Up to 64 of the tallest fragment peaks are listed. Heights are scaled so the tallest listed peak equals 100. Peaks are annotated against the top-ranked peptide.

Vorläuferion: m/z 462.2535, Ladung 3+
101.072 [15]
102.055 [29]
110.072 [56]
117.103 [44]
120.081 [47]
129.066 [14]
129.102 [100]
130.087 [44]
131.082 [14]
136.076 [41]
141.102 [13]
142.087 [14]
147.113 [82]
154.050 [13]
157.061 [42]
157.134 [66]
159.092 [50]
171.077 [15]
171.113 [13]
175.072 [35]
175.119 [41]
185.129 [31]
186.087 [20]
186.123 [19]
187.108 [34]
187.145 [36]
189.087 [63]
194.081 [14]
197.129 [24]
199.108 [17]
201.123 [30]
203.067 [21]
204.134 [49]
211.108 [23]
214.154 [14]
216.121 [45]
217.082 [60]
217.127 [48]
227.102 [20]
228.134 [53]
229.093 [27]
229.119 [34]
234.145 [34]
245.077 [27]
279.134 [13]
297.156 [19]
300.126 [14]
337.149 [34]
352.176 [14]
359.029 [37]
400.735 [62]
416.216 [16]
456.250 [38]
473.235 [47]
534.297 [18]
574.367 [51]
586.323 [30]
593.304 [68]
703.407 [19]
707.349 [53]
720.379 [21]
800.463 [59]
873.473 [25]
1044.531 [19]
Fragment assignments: 101.072 (immonium Q) | 102.055 (immonium E) | 129.102 (y1-H2O) | 130.087 (y1-NH3) | 147.113 (y1) | 211.108 (b2-NH3) | 228.134 (b2) | 400.735 (y7++) | 456.250 (b4) | 574.367 (y5) | 703.407 (y6) | 800.463 (y7) | 1044.531 (y9)
Top candidate: VQIDEPESAIRK (99%)
Chemical formula: C59H101N17O21
Organism: Caenorhabditis elegans
Measured neutral mass: 1383.739 Da

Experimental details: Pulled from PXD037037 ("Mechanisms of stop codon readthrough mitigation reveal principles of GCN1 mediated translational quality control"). Organisms in this study: Caenorhabditis elegans and Homo sapiens. Proteolysis was carried out with trypsin. Instrument: Q Exactive HF; fragmentation: HCD.